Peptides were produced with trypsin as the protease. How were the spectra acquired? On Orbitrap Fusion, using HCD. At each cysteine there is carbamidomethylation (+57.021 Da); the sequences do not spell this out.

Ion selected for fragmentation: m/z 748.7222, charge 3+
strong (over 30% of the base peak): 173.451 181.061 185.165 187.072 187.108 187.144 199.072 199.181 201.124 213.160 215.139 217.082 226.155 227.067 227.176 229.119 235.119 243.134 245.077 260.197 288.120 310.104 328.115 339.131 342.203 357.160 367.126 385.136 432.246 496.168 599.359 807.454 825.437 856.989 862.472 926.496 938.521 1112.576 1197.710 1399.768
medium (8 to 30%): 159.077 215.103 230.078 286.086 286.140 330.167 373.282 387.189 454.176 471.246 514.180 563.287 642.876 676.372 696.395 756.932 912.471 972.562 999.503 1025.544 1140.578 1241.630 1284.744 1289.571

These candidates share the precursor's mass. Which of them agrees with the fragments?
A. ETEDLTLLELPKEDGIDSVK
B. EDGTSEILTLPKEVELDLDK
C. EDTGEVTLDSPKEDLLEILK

Chosen: C (EDTGEVTLDSPKEDLLEILK). Matched fragment ions of the b and y series: 0 for A, 3 for B and 13 for C.

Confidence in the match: 99%
Peak annotations: 260.197 y2, 373.282 y3, 187.144 y3++, 972.562 y8, 1197.710 y10, 599.359 y10++, 1284.744 y11, 642.876 y11++, 1399.768 y12, 756.932 y13++, 807.454 y14++, 856.989 y15++, 245.077 b2, 227.067 b2-H2O, 328.115 b3-H2O, 385.136 b4-H2O, 514.180 b5-H2O, 217.082 a2, 286.140 internal GEV, 288.120 internal TGE, 330.167 internal EVT, 342.203 internal DLL, 387.189 internal TGEV, 471.246 internal EDLL, 696.395 internal PKEDLL